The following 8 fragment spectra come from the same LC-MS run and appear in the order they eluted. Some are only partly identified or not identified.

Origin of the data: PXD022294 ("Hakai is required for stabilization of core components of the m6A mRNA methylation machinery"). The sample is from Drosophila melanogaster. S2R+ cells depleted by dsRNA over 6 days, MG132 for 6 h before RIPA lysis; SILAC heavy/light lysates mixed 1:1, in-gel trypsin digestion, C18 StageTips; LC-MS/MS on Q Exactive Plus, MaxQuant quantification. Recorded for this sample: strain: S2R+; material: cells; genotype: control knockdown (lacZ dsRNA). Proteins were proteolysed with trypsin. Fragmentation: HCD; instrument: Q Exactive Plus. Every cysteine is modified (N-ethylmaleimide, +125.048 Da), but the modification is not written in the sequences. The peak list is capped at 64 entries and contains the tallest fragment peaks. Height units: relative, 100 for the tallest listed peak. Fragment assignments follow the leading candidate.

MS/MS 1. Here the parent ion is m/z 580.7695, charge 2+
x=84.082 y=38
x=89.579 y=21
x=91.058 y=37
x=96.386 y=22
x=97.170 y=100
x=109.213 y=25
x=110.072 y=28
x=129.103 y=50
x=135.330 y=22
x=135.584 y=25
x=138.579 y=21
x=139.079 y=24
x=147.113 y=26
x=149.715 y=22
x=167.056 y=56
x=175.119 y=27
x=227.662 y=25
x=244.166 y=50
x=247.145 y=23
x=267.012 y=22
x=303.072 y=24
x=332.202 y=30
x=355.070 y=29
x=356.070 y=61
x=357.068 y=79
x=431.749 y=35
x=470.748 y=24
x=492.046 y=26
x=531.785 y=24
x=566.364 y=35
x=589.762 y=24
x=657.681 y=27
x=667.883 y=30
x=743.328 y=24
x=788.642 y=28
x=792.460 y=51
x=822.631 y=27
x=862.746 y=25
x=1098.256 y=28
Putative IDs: no peptide assigned
Precursor neutral mass: 1159.524 Da

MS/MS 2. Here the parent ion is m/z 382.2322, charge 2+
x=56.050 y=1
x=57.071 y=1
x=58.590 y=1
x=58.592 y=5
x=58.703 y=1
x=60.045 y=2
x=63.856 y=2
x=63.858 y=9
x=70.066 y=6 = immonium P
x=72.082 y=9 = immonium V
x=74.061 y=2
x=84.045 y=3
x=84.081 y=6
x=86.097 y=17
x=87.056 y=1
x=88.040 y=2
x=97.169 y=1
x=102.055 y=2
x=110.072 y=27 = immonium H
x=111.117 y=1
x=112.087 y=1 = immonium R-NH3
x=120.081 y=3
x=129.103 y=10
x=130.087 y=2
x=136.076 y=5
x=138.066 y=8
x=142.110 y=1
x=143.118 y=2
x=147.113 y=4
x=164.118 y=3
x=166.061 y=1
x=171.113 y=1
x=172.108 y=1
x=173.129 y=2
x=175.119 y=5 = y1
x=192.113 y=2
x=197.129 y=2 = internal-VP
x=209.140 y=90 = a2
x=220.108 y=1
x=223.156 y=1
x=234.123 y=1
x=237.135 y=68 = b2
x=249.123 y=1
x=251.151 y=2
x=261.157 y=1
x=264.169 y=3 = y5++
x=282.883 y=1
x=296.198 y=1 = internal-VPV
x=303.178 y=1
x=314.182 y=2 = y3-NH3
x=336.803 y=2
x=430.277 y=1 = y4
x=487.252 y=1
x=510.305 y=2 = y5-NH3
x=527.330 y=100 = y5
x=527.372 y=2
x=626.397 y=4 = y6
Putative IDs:
  HVPVVGR | weak, 45%
Precursor neutral mass: 762.450 Da

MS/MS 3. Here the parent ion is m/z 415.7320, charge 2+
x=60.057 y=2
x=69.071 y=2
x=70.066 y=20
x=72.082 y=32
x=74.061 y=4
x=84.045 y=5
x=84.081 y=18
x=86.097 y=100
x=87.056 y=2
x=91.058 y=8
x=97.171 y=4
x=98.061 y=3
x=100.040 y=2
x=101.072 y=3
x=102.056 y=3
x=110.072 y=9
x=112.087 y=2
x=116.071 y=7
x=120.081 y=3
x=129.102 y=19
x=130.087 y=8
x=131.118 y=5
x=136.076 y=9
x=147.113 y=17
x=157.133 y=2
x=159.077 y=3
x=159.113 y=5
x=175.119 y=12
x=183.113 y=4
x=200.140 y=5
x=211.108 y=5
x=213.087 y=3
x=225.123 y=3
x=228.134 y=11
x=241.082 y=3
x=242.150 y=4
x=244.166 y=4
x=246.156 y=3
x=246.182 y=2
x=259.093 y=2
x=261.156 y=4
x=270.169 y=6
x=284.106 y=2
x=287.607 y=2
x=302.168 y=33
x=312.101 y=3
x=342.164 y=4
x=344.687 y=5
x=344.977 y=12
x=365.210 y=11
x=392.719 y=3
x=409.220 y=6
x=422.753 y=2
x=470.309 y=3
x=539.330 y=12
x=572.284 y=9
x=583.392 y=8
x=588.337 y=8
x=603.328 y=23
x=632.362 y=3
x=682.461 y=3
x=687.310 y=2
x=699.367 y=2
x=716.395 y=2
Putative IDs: unassigned
Precursor neutral mass: 829.449 Da

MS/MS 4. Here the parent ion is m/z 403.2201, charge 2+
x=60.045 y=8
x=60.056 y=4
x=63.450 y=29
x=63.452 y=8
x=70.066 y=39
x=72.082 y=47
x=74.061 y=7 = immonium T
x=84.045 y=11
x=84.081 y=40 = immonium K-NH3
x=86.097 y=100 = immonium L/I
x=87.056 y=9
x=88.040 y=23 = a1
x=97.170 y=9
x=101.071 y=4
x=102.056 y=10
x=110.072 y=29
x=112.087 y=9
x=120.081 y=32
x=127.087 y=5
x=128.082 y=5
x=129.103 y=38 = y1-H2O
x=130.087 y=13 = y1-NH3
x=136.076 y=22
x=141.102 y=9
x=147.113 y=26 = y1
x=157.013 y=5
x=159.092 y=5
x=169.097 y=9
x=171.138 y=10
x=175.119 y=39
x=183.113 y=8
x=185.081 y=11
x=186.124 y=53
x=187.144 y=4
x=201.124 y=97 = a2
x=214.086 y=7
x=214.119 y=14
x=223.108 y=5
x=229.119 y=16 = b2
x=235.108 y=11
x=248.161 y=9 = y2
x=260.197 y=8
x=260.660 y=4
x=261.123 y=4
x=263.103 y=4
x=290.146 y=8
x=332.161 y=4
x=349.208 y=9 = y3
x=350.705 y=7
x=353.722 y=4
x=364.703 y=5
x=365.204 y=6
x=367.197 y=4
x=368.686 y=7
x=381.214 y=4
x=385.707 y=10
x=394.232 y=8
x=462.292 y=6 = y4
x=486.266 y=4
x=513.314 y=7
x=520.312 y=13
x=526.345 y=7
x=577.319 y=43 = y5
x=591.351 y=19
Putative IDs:
  DLDLTTK | strong, 85%
PTMs: none
Bond coverage: 5 of 6
Precursor neutral mass: 804.426 Da

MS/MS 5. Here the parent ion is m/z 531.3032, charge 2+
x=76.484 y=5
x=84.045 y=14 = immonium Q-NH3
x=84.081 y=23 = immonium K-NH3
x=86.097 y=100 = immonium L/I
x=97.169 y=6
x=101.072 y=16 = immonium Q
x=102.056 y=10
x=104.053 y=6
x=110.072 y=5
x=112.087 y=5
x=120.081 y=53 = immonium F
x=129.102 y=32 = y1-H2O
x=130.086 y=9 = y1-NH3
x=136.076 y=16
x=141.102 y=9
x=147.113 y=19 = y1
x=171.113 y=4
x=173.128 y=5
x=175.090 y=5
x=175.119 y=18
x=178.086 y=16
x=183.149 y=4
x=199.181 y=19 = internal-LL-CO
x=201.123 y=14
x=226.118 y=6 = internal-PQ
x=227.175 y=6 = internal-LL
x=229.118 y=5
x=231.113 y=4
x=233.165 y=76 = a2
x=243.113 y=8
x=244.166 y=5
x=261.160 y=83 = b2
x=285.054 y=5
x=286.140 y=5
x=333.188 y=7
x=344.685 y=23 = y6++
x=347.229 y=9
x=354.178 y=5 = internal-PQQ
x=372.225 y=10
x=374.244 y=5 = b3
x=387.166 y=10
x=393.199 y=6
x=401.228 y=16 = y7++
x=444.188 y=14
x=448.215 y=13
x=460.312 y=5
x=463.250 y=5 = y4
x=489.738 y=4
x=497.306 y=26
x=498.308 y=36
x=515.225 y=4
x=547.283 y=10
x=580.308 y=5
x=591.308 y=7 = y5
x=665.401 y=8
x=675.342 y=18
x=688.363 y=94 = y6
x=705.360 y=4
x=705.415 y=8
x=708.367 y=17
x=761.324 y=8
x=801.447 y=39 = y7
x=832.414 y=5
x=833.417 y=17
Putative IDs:
  FLLPQQSTK | moderate, 80%
Precursor neutral mass: 1060.592 Da

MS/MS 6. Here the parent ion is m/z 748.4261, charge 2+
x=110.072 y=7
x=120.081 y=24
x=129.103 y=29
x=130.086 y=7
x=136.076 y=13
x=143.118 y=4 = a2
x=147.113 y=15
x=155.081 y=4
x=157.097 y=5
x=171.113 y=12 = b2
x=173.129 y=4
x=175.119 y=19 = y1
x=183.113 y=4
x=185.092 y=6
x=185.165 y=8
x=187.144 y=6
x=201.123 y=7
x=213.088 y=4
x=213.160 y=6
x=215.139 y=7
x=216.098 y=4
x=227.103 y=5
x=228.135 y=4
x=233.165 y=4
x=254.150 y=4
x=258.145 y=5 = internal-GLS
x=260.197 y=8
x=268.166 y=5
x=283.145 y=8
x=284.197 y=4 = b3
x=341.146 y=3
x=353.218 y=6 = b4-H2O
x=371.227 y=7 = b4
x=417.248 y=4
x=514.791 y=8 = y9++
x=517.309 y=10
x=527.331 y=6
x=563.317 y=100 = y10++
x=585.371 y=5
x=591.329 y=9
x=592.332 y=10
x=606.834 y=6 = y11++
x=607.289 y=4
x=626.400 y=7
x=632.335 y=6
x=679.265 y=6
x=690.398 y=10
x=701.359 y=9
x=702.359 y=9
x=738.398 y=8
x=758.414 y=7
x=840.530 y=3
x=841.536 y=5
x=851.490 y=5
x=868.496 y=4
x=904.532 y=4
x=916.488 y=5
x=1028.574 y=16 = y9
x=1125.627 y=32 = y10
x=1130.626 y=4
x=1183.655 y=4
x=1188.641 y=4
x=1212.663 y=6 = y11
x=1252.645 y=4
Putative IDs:
  IGLSPPSESVLLQR | moderate, 75%
Precursor neutral mass: 1494.838 Da

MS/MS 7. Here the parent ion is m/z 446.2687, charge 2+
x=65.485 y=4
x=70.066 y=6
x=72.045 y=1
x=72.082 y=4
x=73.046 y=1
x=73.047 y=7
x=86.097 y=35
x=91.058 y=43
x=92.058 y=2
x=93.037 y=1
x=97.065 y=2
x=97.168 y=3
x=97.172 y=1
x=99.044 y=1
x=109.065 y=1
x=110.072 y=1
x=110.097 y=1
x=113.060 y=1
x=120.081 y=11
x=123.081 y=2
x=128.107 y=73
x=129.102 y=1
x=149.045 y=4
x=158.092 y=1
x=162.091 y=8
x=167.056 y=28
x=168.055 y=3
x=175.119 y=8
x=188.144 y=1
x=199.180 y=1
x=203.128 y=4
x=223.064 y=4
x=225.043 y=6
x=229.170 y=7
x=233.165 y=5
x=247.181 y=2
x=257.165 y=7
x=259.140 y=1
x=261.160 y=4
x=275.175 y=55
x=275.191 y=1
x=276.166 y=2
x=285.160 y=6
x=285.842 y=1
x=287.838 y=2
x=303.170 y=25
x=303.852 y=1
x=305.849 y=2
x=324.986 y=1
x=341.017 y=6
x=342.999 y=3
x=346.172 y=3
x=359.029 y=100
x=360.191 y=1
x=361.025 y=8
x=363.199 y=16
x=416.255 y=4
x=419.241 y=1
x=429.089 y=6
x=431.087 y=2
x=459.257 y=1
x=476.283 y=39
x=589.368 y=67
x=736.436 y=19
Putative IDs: unknown
Precursor neutral mass: 890.523 Da

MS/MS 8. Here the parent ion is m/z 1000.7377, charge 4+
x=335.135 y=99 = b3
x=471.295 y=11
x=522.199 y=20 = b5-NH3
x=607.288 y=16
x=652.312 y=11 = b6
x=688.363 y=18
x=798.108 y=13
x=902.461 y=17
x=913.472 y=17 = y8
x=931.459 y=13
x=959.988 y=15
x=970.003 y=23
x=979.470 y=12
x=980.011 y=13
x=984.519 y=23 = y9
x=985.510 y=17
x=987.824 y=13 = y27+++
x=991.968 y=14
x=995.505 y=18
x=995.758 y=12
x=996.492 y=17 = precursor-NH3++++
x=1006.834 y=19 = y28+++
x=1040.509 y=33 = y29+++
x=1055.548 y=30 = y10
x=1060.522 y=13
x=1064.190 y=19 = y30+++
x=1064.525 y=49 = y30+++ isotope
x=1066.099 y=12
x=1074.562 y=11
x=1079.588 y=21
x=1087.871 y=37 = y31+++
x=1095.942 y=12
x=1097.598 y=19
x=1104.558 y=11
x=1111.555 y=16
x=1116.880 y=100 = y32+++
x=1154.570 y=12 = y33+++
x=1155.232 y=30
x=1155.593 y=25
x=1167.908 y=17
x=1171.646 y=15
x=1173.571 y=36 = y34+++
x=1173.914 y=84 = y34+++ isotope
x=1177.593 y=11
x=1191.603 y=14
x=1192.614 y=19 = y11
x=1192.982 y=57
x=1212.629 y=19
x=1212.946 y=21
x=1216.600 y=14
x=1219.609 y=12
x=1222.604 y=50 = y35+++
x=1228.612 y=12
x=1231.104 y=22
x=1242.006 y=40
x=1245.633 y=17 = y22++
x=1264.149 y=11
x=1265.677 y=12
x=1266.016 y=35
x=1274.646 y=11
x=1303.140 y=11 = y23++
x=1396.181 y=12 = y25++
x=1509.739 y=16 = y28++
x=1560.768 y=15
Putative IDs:
  NGYFGISAATGGLADDHDVFHFLTTSLHAAGQVQEQPK | strong, 90%
PTMs: none
Bond coverage: 16 of 37
Precursor neutral mass: 3998.922 Da